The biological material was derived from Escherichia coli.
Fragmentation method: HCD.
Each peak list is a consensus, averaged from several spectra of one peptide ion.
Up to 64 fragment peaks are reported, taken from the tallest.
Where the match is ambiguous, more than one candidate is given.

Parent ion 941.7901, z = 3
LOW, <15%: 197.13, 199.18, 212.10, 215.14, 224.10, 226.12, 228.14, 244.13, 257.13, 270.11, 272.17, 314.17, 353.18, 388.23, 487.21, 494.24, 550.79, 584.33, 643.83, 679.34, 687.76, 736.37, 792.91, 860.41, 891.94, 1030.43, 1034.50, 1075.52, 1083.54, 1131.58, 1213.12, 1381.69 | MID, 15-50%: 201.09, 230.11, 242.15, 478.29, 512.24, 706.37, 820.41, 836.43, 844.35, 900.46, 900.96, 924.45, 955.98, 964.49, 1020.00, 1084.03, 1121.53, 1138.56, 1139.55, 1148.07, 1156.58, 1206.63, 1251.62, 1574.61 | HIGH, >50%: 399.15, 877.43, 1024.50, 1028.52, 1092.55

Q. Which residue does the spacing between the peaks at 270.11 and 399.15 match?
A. The residue mass of glutamate (E) is 129.04, which matches the gap of 129.04.

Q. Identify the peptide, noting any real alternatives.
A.
1) Q(pyro)SAELQQQQQSLNAWLQEHDRFR - high

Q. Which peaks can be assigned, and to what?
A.
internal-AE 201.09
internal-LN 228.14
internal-LQ 242.15
internal-QQ 257.13
b3 270.11
internal-AEL 314.17
b4 399.15
y3 478.29
y7++ 494.24
b5 512.24
y8++ 550.79
y9++ 643.83
y10++ 679.34
y11++ 736.37
y12++ 792.91
y13++ 836.43
y14-NH3++ 891.94
y14++ 900.46
y14++ isotope 900.96
y15-NH3++ 955.98
y15++ 964.49
y16-NH3++ 1020.00
y16++ 1028.52
y8-NH3 1083.54
y17-NH3++ 1084.03
y17++ 1092.55
y18-NH3++ 1148.07
y18++ 1156.58
y19++ 1213.12

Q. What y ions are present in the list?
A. y3, y7, y8, y9, y10, y11, y12, y13, y14, y15, y16, y17, y18 and y19.

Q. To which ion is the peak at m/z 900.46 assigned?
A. The peak at m/z 900.46 is the ion y14++, which here means the last 14 residues (QSLNAWLQEHDRFR), charge 2+.

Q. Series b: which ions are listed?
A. b3, b4 and b5.